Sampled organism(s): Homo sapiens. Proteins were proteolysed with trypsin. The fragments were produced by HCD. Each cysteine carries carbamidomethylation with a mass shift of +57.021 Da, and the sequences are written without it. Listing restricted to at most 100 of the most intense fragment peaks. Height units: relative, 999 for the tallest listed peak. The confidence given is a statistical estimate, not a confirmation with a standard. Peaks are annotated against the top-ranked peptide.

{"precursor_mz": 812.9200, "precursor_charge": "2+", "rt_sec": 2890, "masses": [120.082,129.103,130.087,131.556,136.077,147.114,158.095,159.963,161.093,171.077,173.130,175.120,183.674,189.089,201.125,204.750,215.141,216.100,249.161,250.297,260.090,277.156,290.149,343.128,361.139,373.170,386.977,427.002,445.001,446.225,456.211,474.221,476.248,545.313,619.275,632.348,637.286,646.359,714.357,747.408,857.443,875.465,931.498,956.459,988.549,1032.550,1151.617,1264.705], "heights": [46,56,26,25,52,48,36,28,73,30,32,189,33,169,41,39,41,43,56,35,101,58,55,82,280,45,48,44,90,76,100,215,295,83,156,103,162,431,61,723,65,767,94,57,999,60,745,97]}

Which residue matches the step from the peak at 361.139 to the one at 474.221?
The gap amounts to 113.082; the matching residue is leucine or isoleucine (L/I) at residue mass 113.084.

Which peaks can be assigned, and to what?
y1+ +R	175.120
y2+ +D	290.149
y4+ +SV	476.248
y6+ +GL	646.359
y7+ +T	747.408
y8+ +Q	875.465
y9+ +L	988.549
y10+ +Y	1151.617
y11+ +L	1264.705
b2+ +TS	189.089
b4+ +GD	361.139
b5+ +L	474.221
b6+ +Y	637.286
y1-NH3+	158.095
b2-H2O+	171.077
b4-H2O+	343.128
b5-H2O+	456.211
b6-H2O+	619.275
a2+	161.093
internal-LS-CO	173.130
internal-LS	201.125
internal-LY-CO	249.161
internal-SGD	260.090
internal-LY	277.156
imm Y	136.077

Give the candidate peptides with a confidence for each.
TSGDLYLQTGLSVDR (99%)

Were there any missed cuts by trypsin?
None were missed.

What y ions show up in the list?
y1, y2, y4, y6, y7, y8, y9, y10 and y11.